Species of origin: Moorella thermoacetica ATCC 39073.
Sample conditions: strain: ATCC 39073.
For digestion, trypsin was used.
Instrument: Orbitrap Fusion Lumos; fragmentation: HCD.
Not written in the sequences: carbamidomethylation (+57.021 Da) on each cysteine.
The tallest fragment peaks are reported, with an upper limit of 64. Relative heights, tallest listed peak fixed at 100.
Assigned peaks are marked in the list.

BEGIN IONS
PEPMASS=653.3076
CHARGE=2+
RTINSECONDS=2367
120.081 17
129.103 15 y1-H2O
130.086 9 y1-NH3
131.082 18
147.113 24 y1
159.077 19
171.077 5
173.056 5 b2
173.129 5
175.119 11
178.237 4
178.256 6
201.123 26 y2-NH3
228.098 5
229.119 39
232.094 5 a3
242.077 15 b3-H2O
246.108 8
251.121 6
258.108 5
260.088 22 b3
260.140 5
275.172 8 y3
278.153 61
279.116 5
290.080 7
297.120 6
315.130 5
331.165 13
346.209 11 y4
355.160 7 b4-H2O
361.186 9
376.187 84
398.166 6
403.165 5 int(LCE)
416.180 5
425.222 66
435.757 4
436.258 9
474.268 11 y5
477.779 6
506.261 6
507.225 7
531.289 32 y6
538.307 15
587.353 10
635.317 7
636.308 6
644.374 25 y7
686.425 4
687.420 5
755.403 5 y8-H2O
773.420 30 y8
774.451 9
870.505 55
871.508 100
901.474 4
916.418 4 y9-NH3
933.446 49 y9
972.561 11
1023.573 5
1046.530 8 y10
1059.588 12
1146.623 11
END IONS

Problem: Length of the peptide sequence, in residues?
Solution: 13 amino acid residues.

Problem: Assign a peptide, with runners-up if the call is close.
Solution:
1. DGSLCELGQAGAK (almost certain, 99%)

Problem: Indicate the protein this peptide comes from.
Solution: NADP(+)-dependent formate dehydrogenase subunit beta (fdhB, P77907), residues 112 to 124.

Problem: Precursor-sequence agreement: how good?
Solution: Calculation gives m/z 653.3088, hence an error of -1.9 ppm.